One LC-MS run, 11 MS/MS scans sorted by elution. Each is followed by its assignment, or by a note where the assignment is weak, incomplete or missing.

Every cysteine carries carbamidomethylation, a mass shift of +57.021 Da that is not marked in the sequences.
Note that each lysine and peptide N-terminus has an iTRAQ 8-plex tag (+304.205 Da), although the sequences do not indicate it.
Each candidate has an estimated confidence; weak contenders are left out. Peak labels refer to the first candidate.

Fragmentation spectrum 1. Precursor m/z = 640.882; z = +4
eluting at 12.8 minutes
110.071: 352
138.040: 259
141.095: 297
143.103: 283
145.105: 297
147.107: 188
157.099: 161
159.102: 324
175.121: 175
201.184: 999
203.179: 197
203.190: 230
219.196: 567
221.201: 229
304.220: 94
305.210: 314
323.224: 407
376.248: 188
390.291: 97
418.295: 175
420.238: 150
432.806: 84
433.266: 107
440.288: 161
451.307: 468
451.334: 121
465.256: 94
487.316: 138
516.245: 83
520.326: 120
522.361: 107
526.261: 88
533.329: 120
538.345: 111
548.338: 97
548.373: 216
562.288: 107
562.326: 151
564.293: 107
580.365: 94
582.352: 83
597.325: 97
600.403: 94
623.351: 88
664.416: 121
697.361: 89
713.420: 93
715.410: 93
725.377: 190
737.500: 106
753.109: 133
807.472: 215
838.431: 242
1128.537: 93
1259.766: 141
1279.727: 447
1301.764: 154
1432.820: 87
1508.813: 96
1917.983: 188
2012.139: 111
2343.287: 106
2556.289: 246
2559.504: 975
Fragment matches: none made
Possible sequences: unassigned
Observed mass: 2559.499 Da

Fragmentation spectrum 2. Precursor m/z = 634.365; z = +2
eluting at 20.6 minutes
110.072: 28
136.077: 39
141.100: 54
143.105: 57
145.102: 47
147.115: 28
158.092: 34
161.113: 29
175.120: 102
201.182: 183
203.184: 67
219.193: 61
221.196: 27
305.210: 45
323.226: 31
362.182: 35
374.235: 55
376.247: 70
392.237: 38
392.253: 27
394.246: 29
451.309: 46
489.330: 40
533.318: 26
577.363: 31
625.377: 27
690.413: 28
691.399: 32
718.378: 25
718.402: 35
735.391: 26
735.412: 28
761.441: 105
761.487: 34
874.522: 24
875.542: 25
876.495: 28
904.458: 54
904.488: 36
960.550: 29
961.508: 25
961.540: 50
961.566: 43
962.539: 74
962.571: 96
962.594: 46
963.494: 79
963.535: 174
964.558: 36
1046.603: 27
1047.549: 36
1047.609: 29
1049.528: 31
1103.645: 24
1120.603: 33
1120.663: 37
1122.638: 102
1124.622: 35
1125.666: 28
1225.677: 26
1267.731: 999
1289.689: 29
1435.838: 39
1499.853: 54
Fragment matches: none made
Possible sequences: not identified
Observed mass: 1266.715 Da

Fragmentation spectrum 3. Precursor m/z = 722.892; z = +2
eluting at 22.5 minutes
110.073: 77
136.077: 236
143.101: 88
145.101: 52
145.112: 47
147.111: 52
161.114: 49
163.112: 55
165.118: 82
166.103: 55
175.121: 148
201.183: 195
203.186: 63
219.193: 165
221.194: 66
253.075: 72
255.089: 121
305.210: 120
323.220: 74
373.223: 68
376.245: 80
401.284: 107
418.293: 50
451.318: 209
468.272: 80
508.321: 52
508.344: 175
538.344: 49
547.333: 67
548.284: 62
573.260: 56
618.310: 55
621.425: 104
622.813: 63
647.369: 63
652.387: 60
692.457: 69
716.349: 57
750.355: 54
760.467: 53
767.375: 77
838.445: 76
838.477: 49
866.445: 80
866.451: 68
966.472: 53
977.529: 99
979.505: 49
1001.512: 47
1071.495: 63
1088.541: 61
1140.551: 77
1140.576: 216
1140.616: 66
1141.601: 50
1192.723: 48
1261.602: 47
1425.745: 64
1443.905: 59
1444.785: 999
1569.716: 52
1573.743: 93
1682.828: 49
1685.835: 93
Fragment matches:
y1 +R: 175.12
y3 +LI: 401.28
y9: 977.53
b1 +Y: 468.27
immonium Y: 136.08
whole tag: 305.21
Possible sequences: {"YSSSVTDLIR": "very low, 25%"}
Observed mass: 1443.769 Da

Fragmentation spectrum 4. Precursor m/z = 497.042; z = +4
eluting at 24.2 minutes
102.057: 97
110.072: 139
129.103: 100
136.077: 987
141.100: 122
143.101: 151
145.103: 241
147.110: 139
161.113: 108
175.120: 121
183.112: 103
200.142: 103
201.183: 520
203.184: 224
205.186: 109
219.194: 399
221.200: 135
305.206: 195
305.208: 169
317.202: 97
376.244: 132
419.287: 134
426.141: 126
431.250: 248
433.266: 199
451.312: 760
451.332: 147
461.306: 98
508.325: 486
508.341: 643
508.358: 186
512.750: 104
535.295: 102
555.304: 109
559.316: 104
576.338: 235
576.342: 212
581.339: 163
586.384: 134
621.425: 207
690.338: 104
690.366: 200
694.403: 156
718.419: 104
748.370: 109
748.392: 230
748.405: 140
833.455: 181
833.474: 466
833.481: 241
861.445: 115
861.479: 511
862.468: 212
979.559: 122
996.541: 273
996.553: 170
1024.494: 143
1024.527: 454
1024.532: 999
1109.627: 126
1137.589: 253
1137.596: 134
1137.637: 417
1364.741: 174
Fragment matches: none made
Possible sequences: no confident match
Observed mass: 1984.139 Da

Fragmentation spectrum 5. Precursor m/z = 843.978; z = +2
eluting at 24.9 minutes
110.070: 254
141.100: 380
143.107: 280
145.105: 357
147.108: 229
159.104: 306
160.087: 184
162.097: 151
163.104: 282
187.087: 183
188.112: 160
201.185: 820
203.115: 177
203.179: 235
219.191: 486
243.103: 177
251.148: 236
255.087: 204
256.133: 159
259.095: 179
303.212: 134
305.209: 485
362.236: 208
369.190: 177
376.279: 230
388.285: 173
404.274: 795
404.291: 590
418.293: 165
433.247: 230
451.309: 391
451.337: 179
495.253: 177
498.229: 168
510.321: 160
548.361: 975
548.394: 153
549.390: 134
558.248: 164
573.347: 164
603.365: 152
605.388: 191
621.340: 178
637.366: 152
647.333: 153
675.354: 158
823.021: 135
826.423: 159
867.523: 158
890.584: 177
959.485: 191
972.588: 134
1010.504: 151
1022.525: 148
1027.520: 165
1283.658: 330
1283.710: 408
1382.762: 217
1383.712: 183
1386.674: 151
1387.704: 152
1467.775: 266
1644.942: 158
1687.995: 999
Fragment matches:
y1 +K: 451.31
y2 +P: 548.36
y5 +TFA: 867.52
y9: 1283.66
b1 +V: 404.27
a1: 376.28
whole tag: 305.21
Possible sequences: {"VPDGFTFAPK": "low, 55%"}
Observed mass: 1685.941 Da

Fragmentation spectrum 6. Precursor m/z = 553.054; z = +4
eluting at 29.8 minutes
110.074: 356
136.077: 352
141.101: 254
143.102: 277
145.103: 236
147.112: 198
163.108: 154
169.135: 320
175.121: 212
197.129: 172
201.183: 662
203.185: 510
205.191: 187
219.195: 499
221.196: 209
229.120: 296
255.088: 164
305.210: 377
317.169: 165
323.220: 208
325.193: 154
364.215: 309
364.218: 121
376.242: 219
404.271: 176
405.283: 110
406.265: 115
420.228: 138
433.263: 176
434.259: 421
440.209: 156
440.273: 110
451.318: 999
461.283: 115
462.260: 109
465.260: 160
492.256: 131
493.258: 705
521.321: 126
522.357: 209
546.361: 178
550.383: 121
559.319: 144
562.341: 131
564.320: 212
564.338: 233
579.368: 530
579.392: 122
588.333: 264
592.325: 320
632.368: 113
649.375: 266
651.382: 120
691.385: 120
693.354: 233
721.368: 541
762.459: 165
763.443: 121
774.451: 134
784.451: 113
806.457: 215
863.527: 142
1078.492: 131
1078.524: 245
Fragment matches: none made
Possible sequences: no reliable match
Observed mass: 2208.187 Da

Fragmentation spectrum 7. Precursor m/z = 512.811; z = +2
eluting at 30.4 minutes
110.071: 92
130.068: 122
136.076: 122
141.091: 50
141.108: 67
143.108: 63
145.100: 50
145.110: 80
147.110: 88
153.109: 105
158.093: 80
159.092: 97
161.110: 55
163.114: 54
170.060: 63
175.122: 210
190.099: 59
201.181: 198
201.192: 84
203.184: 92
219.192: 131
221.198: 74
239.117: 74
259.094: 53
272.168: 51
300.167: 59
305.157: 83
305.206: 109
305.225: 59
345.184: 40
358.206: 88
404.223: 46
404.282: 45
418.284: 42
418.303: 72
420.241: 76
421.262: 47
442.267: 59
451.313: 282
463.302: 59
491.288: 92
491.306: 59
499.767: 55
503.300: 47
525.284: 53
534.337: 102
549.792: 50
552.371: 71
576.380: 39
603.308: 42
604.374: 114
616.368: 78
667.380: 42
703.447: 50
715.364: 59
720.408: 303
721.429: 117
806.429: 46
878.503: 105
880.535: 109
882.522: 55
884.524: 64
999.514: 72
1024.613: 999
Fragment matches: none made
Possible sequences: none found
Observed mass: 1023.607 Da

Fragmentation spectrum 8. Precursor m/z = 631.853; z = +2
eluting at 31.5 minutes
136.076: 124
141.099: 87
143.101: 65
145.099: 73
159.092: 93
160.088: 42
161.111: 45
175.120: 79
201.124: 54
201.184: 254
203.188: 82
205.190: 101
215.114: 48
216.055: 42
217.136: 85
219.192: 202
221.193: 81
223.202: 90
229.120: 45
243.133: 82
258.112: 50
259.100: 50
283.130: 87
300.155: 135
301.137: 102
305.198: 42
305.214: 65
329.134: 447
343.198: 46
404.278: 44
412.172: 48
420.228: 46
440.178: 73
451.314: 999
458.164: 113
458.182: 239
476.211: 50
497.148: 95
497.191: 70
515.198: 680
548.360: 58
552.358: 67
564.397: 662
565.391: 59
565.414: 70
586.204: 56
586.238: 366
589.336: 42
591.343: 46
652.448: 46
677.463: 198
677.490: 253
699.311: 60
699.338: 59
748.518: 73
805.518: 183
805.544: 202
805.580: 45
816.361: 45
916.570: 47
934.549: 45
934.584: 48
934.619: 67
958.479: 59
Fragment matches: none made
Possible sequences: no peptide assigned
Observed mass: 1261.691 Da

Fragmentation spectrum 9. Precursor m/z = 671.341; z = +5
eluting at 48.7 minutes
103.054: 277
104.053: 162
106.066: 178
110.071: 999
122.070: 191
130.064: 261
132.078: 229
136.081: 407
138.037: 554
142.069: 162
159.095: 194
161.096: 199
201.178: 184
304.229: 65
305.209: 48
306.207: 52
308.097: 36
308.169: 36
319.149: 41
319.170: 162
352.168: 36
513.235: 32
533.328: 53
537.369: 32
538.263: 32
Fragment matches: none made
Possible sequences: no confident match
Observed mass: 3351.669 Da

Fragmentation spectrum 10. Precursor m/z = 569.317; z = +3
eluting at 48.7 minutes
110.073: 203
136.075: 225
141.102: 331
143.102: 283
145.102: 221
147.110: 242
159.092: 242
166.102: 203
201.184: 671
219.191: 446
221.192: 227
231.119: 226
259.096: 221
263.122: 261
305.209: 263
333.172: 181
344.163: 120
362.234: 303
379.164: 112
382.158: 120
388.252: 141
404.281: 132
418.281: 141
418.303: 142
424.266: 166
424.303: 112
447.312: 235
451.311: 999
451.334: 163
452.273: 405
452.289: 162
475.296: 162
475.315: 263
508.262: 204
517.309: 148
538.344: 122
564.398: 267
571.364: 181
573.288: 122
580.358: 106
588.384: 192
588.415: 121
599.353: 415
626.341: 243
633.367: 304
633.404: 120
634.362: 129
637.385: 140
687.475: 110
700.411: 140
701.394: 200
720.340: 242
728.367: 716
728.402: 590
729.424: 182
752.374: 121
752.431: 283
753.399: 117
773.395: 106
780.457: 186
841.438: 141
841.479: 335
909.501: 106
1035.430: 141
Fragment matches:
y1 +K: 451.31
y2 +E: 580.36
y3 +G: 637.39
b1 +F: 452.27
b2 +F: 599.35
b3 +E: 728.40
b4 +L: 841.48
a2: 571.36
Possible sequences: {"FFELLDGEK": "fairly high, 90%"}
Modifications: only the fixed ones | Monoisotopic mass: 1704.9548 Da | Bonds covered: 7 of 8 | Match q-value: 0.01 | Observed mass: 1704.929 Da

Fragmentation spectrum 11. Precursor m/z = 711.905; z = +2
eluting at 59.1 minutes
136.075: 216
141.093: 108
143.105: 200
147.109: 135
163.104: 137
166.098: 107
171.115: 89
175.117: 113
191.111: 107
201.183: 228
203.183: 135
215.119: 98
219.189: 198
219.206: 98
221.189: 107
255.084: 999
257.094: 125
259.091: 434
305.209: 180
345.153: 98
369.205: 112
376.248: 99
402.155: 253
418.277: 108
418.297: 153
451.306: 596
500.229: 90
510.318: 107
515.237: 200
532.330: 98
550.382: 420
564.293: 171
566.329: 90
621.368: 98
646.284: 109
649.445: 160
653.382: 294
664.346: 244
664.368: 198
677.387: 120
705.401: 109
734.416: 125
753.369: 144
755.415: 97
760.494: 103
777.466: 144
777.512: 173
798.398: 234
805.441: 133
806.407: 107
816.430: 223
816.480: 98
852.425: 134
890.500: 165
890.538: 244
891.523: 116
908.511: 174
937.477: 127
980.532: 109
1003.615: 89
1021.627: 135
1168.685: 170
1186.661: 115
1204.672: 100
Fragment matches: none made
Possible sequences: not identified
Observed mass: 1421.795 Da

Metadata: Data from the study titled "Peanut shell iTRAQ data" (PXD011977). The sample derives from Arachis hypogaea. Conditions of this sample: run type: fraction series; material: shell; extract: high-pH reversed-phase peptide fraction; itraq channels: mixed treatment conditions. The proteins were cleaved with trypsin. Analysis was carried out on TripleTOF 5600.